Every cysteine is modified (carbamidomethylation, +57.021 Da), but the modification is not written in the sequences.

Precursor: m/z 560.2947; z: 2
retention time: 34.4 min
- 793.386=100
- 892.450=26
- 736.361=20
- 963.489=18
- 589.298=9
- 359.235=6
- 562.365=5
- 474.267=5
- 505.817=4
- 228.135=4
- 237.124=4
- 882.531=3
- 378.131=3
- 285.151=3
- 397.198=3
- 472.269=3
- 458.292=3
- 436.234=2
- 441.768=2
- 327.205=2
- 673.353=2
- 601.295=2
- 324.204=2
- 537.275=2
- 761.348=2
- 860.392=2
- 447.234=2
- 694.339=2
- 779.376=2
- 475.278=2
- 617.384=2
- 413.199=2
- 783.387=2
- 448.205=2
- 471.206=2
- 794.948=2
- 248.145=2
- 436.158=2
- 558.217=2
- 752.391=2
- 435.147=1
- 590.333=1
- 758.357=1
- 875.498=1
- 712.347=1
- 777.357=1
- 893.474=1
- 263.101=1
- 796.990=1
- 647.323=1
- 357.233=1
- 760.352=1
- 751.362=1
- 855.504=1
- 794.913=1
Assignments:
| m/z | ion |
|---|---|
| 359.235 | y3 +LAR |
| 474.267 | y4 +D |
| 589.298 | y5 +D |
| 736.361 | y6 +F |
| 793.386 | y7 +G |
| 397.198 | y7(2+) |
| 892.450 | y8 +V |
| 963.489 | y9 +A |
| 228.135 | b3 +GVA |
| 327.205 | b4 +V |
| 761.348 | b8 |
| 263.101 | int FD |
| 378.131 | int FDD |
Best match: GVAVGFDDLAR
Estimated confidence: 99%
Elemental formula: C49H78N14O16 | Theoretical neutral mass: 1118.5720 Da | Mass error: +2.5 ppm | Intensity explained: 71% | Cleavages seen: 7 of 10 | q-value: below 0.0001 | Taxon: Brucella abortus | Residues whose order the peaks leave open: G1-V2, L9-R11

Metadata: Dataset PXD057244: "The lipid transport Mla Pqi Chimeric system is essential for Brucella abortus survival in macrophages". The origin of the sample is Brucella abortus. Sample conditions: material: cell lysate; extract: Strep-tag affinity pull-down of MpcA (MagStrep XT beads). Digestion of the proteins employed trypsin. Measured on timsTOF Pro.